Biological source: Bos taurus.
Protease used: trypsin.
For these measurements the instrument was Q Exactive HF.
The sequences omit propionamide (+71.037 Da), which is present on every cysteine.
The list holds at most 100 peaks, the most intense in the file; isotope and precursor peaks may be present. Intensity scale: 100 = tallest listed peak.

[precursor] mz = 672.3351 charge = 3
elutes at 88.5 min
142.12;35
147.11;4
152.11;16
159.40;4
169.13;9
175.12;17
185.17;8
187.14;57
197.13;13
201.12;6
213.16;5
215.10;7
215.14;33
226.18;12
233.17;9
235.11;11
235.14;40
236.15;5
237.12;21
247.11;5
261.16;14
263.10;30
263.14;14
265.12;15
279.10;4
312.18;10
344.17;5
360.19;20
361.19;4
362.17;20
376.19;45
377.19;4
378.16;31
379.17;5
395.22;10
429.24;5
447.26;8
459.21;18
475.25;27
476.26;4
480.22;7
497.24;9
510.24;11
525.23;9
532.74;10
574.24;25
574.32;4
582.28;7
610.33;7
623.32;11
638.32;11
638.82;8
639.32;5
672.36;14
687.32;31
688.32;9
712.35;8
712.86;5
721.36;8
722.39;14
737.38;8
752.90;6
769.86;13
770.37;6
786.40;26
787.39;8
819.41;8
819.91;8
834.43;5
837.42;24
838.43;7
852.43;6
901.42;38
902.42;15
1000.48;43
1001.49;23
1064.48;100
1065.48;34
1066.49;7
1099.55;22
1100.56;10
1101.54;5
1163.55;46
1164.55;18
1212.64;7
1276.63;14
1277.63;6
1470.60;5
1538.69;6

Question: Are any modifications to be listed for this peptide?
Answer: Yes, this peptide carries oxidation on M14.

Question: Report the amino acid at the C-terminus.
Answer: It is arginine (R).

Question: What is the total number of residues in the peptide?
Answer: Residues: 16.

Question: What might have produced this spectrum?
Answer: LTYVDFLVYDVLDM[Oxidation]HR (99%)

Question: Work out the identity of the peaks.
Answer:
m/z 175.12: y1+
m/z 312.18: y2+
m/z 459.21: y3+
m/z 574.24: y4+
m/z 687.32: y5+
m/z 344.17: y5++
m/z 786.40: y6+
m/z 901.42: y7+
m/z 1064.48: y8+
m/z 532.74: y8++
m/z 1163.55: y9+
m/z 582.28: y9++
m/z 1276.63: y10+
m/z 712.35: y11++
m/z 769.86: y12++
m/z 819.41: y13++
m/z 215.14: b2+
m/z 395.22: y3-CH4SO+
m/z 510.24: y4-CH4SO+
m/z 623.32: y5-CH4SO+
m/z 837.42: y7-CH4SO+
m/z 1000.48: y8-CH4SO+
m/z 1099.55: y9-CH4SO+
m/z 1212.64: y10-CH4SO+
m/z 197.13: b2-H2O+
m/z 360.19: b3-H2O+
m/z 721.36: b6-H2O+
m/z 834.43: b7-H2O+
m/z 187.14: a2+
m/z 185.17: internal LV-CO
m/z 213.16: internal LV
m/z 215.10: internal VD
m/z 233.17: internal FL-CO
m/z 235.11: internal DF-CO
m/z 235.14: internal YV-CO
m/z 237.12: internal TY-CO
m/z 247.11: internal TY-H2O
m/z 261.16: internal FL
m/z 263.10: internal DF
m/z 263.14: internal YV
m/z 265.12: internal TY
m/z 279.10: internal YD
m/z 362.17: internal VDF
m/z 376.19: internal DFL
m/z 378.16: internal YVD
m/z 475.25: internal VDFL
m/z 236.15: internal YV-CO isotope
m/z 361.19: b3-H2O+ isotope
m/z 377.19: internal DFL isotope
m/z 379.17: internal YVD isotope
m/z 476.26: internal VDFL isotope
m/z 688.32: y5+ isotope
m/z 712.86: y11++ isotope
m/z 770.37: y12++ isotope
m/z 787.39: y6+ isotope
m/z 819.91: y13++ isotope
m/z 838.43: y7-CH4SO+ isotope
m/z 902.42: y7+ isotope
m/z 1001.49: y8-CH4SO+ isotope
m/z 1065.48: y8+ isotope
m/z 1066.49: y8+ 2nd isotope
m/z 1100.56: y9-CH4SO+ isotope
m/z 1164.55: y9+ isotope
m/z 1277.63: y10+ isotope

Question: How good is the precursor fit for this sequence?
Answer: The mass error is -1.7 ppm, as the calculated m/z is 672.3363.

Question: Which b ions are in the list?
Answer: b2.